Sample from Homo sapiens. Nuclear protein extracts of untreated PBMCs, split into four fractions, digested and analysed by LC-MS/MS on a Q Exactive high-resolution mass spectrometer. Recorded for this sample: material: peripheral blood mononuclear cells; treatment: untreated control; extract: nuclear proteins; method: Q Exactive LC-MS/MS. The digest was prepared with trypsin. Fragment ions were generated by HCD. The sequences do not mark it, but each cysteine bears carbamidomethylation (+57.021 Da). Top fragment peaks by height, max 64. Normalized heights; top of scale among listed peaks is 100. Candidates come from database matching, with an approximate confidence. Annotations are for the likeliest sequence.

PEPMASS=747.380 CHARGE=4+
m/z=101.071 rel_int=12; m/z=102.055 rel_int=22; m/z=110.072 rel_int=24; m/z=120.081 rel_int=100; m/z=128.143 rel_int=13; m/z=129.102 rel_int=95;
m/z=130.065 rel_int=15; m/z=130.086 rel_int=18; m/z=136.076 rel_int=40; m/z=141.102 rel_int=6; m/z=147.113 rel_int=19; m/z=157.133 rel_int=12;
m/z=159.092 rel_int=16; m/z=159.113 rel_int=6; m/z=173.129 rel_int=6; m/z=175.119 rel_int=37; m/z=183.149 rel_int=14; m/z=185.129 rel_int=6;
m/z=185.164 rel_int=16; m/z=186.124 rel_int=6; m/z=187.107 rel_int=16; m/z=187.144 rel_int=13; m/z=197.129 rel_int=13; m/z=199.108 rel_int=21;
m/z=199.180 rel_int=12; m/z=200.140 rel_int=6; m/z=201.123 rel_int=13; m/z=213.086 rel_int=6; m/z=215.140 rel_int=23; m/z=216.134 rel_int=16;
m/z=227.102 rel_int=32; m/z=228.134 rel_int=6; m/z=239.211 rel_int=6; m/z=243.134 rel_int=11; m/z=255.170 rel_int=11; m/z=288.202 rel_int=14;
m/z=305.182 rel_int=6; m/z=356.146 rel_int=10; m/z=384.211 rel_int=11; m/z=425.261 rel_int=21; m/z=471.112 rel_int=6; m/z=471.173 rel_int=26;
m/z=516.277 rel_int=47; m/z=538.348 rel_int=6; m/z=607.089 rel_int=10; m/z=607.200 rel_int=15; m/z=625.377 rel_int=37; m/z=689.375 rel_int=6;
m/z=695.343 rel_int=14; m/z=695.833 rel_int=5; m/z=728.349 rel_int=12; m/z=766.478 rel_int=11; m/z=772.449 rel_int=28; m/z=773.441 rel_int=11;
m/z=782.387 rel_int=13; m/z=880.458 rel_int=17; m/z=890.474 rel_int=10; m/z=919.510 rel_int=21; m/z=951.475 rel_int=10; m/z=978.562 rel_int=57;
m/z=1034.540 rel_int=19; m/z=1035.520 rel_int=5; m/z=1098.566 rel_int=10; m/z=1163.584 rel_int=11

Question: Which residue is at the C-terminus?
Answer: Arginine, symbol R.

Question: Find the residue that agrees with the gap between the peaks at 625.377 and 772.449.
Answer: The gap equals 147.072 and corresponds to phenylalanine (F), which has a residue mass of 147.068.

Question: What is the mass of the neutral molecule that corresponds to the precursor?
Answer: That works out to 2985.491 Da: (m/z − 1.00728) × 4.

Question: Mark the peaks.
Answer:
175.12: y1 +R
288.20: y2 +I
425.26: y3 +H
538.35: y4 +I
625.38: y5 +S
772.45: y6 +F
919.51: y7 +F
1034.54: y8 +D
1163.58: y9 +E
695.34: y11(2+) +PE
187.11: b2 +VS
880.46: b7
159.11: a2
356.15: int PEE
471.17: int PEED
102.06: imm. E
110.07: imm. H
120.08: imm. F
159.09: imm. W

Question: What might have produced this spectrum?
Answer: VSKLEWHPFTLTSAPEEDFFSIHIR, very high, 99%

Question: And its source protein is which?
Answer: NADPH oxidase 2 (CYBB, P04839), residues 332 to 356.

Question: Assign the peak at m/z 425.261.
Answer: For m/z 425.261, the assignment is y3: the last 3 residues (HIR), charge 1+.